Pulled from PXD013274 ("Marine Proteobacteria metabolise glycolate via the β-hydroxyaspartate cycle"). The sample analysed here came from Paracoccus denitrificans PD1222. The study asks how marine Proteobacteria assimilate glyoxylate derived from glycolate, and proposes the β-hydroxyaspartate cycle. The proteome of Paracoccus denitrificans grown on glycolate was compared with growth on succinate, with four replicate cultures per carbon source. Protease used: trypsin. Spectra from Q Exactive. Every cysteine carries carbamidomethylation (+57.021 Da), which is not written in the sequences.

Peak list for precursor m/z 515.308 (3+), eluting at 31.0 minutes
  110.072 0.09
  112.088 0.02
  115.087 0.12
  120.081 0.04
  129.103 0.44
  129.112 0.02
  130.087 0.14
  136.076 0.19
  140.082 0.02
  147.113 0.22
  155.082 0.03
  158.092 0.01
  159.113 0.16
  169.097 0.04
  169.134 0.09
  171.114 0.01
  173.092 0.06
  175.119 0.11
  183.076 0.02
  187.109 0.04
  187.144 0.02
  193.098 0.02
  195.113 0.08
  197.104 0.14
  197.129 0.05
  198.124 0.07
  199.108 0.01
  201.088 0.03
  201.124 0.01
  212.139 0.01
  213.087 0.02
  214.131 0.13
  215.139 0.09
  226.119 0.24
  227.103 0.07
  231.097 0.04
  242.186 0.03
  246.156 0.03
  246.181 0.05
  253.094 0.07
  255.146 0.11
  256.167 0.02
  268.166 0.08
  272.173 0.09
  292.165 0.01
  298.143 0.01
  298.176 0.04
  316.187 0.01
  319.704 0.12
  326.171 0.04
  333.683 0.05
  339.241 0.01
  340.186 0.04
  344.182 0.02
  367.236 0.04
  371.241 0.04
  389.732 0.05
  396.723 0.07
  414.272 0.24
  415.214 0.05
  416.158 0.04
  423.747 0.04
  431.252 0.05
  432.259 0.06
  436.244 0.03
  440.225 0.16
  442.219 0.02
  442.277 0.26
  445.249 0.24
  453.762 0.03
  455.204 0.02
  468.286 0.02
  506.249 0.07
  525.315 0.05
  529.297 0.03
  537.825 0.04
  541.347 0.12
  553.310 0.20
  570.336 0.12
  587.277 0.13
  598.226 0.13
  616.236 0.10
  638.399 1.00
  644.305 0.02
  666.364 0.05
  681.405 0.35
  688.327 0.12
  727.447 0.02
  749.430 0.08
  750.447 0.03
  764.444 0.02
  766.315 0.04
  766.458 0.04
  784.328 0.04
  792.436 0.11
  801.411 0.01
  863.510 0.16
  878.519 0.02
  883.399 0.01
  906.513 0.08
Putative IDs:
1. GRPELKPQPVAVPR | 99%
PTMs: none
Matched intensity: 53%
Organism: Paracoccus denitrificans
Neutral mass: 1542.902 Da
Order taken from the database: G1-R2, P3-E4
Fragment ions: 112.088 imm R-NH3; 129.112 imm R; 158.092 y1-NH3; 169.134 int PV-CO; 171.114 int VA; 175.119 y1; 197.104 b2-NH3; 197.129 int PV; 198.124 int PQ-CO; 199.108 int PE-CO; 214.131 b2; 226.119 int PQ; 227.103 int PE; 242.186 int LK; 255.146 y2-NH3; 268.166 int PVA; 272.173 y2; 319.704 y6^2+; 339.241 int LKP; 340.186 int PEL; 367.236 int PVAV; 371.241 y3; 389.732 b7^2+; 423.747 y8-NH3^2+; 432.259 y8^2+; 440.225 b4; 442.277 y4; 445.249 b8-NH3^2+; 453.762 b8^2+; 525.315 a5; 541.347 y5; 553.310 b5; 638.399 y6; 681.405 b6; 749.430 y7-NH3; 766.458 y7; 863.510 y8; 878.519 a8; 906.513 b8